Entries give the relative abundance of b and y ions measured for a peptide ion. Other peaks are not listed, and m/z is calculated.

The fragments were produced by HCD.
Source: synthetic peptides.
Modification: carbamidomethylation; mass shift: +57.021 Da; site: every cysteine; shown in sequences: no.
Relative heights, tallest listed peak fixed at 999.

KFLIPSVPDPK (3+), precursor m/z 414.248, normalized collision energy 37
244.166|999 "y2", 502.339|192 "b4", 147.113|150 "y1", 456.245|130 "y4",
389.255|119 "b3", 276.171|32 "b2", 359.193|22 "y3", 686.424|20 "b6",
228.626|11 "y4 2+", 642.346|10 "y6", 739.398|7 "y7", 599.392|5 "b5"

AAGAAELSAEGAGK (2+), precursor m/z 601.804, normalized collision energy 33
200.103|999 "b3", 932.468|937 "y10", 732.389|872 "y8", 619.305|859 "y7",
147.113|587 "y1", 861.431|535 "y9", 271.140|511 "b4", 1060.527|441 "y12",
332.193|389 "y4", 143.081|334 "b2", 342.177|309 "b5", 461.235|286 "y5",
532.273|227 "y6", 204.134|162 "y2", 275.171|128 "y3"

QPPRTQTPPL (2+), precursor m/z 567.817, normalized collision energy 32
326.207|999 "y3", 229.155|391 "y2", 909.515|360 "y8", 809.426|153 "b7",
502.270|58 "b9 2+", 503.788|30 "y9 2+", 580.320|23 "b5", 427.255|23 "y4",
453.743|15 "b8 2+", 708.379|13 "b6", 479.272|11 "b4", 226.119|11 "b2",
1006.568|8 "y9", 132.102|6 "y1"

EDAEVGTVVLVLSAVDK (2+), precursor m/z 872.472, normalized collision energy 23
1200.720|999 "y12", 943.582|627 "y9", 544.225|441 "b5", 445.157|404 "b4",
1299.788|308 "y13", 844.514|295 "y8", 632.361|261 "y6", 519.277|256 "y5",
1042.651|249 "y10", 731.430|241 "y7", 801.362|209 "b8", 1143.698|174 "y11",
432.245|129 "y4", 702.294|124 "b7", 900.431|122 "b9", 316.114|115 "b3",
1112.583|99 "b11", 601.246|88 "b6", 1013.515|86 "b10", 262.140|81 "y2",
1225.667|67 "b12", 1428.831|56 "y14", 361.208|47 "y3", 245.077|46 "b2",
1312.699|32 "b13", 750.438|30 "y15 2+", 650.398|25 "y13 2+", 147.113|24 "y1",
1499.868|22 "y15", 1482.805|7 "b15", 714.919|6 "y14 2+"

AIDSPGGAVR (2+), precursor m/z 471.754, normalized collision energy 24
758.379|999 "y8", 556.320|565 "y6", 185.128|307 "b2", 643.352|266 "y7",
300.155|141 "b3", 387.187|126 "b4", 278.664|94 "y6 2+", 459.267|63 "y5",
322.180|45 "y7 2+", 436.235|22 "y9 2+", 175.119|15 "y1", 402.246|13 "y4",
379.693|4 "y8 2+", 484.240|4 "b5", 345.224|4 "y3", 274.187|4 "y2",
871.463|3 "y9", 768.389|3 "b9"

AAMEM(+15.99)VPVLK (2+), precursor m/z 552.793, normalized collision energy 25
481.756|999 "y8 2+", 831.464|475 "y7", 456.318|376 "y4", 962.505|302 "y8",
702.422|300 "y6", 147.113|163 "y1", 517.275|142 "y9 2+", 555.386|142 "y5",
649.268|141 "b6", 143.081|113 "b2", 958.474|93 "b9", 260.197|86 "y2",
416.236|77 "y7 2+", 274.122|70 "b3", 550.200|67 "b5", 403.165|62 "b4",
845.390|42 "b8", 359.265|29 "y3", 1033.542|17 "y9"

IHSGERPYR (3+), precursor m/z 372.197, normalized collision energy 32
432.720|999 "y7 2+", 501.249|352 "y8 2+", 175.119|350 "y1", 435.235|265 "y3",
389.204|195 "y6 2+", 296.172|159 "y4 2+", 251.150|116 "b2", 218.121|82 "y3 2+",
338.182|45 "y2"

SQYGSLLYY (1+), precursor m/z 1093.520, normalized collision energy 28
636.299|999 "b6", 749.383|992 "b7", 216.098|615 "b2", 345.145|417 "y2",
523.215|380 "b5", 436.183|374 "b4", 912.446|355 "b8", 379.161|328 "b3",
878.429|157 "y7", 458.229|75 "y3", 571.313|61 "y4", 658.345|39 "y5",
715.366|27 "y6", 182.081|15 "y1"